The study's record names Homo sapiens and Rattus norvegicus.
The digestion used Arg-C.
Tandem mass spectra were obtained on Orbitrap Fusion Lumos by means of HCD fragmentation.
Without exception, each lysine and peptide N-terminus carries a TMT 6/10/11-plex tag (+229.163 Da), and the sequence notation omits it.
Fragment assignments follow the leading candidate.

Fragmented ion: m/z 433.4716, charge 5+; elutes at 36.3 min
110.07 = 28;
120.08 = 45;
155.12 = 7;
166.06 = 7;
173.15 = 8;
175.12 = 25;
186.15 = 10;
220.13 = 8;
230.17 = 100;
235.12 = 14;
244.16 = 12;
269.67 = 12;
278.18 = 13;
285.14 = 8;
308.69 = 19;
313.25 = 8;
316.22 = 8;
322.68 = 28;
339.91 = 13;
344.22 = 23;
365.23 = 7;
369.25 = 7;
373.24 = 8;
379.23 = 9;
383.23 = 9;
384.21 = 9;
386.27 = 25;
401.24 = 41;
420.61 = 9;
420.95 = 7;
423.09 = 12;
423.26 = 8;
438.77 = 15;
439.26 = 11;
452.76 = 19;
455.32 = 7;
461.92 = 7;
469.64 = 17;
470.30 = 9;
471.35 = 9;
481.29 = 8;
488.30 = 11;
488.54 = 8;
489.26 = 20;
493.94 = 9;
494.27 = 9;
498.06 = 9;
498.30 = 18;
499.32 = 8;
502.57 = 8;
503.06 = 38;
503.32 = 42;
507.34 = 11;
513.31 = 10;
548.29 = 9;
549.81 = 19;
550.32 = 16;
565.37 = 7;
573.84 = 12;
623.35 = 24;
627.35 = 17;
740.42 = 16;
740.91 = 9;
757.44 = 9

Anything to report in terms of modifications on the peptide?
No reportable modification.

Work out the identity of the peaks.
[(175.12, "y1 +R"), (339.91, "y4+++ +QKK"), (420.61, "y6+++ +IE"), (469.64, "y7+++ +F"), (507.34, "y8+++ +L"), (386.27, "b1 +R"), (322.68, "b3++ +EE"), (757.44, "b4 +L"), (379.23, "b4++"), (452.76, "b5++ +F"), (573.84, "b7++ +IE"), (565.37, "y5-NH3++"), (740.42, "b4-NH3"), (120.08, "Imm-F"), (230.17, "intact tag")]

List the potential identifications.
REELFIEQKKR
Reliability: 98%

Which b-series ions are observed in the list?
b1, b3, b4, b5 and b7.

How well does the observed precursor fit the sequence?
Calc. m/z 433.4702, error +3.3 ppm.

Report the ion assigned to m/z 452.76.
m/z 452.76 is labelled b5++, which refers to the first 5 residues (REELF), charge 2+.

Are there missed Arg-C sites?
1, after R1.